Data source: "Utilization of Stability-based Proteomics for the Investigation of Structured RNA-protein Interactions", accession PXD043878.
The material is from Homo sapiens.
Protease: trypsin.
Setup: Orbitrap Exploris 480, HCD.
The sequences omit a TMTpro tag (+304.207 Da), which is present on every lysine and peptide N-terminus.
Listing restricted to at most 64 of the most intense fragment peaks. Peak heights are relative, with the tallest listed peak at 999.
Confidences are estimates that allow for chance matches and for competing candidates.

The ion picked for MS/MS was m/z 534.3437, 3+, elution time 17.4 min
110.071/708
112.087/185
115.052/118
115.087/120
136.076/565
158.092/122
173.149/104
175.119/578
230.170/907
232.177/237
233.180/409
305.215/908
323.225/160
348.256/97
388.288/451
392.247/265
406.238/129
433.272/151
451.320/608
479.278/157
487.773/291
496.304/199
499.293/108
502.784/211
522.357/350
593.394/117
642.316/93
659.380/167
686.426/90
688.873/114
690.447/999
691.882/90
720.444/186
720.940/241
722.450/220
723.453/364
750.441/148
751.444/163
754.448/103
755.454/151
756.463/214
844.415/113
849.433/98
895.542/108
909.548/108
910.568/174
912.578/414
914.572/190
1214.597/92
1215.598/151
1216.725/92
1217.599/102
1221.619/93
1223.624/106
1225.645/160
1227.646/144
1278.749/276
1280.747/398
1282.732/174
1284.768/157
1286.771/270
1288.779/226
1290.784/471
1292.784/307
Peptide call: SSKPAAK, high, 99%
Precursor mass error: -2.3 ppm; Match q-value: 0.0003; Species: Homo sapiens; Precursor neutral mass: 1600.009 Da; Order not fixed by the main ion series: none
What each peak is:
  305.22 tag ion
  392.25 b1+
  451.32 y1+
  479.28 b2+
  496.30 b4-NH3++
  522.36 y2+
  593.39 y3+
  690.45 y4+